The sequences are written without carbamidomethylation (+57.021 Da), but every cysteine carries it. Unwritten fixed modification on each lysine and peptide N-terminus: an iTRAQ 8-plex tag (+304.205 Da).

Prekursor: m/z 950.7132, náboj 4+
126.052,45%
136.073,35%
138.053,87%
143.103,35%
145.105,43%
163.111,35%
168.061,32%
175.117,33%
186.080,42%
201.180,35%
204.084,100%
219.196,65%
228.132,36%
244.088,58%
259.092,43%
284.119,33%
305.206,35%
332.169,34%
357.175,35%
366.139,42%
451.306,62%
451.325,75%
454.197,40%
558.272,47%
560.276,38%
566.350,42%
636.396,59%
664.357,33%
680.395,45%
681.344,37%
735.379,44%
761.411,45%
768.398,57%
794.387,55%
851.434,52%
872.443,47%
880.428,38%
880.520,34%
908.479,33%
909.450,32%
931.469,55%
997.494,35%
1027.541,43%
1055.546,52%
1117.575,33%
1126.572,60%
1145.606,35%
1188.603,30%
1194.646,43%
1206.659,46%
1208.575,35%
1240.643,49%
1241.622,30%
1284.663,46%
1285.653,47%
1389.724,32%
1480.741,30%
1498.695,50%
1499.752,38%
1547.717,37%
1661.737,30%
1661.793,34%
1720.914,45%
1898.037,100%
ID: NIDNFFAEN[+0.9840]EMLAFSMHVVPGISYSN[+0.9840]DK [possible, 40%] or NIDNFFAENEMLAFSMHVVPGISYSN[+0.9840]DK selected as M+1 [unlikely, 25%]
Explained peaks, assuming the first: y1 451.325, y2 566.350, y4 768.398, y5 931.469, y8 1188.603, y9 1285.653, b4 761.411, b5 908.479, b6 1055.546, b7 1126.572, b18^2+ 1208.575, y3-NH3 664.357, imm. Y 136.073

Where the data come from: Sample species: Arachis hypogaea. Sample details: run type: fraction series; material: shell; extract: high-pH reversed-phase peptide fraction; itraq channels: mixed treatment conditions. Digestion protease: trypsin. Instrument of acquisition: TripleTOF 5600.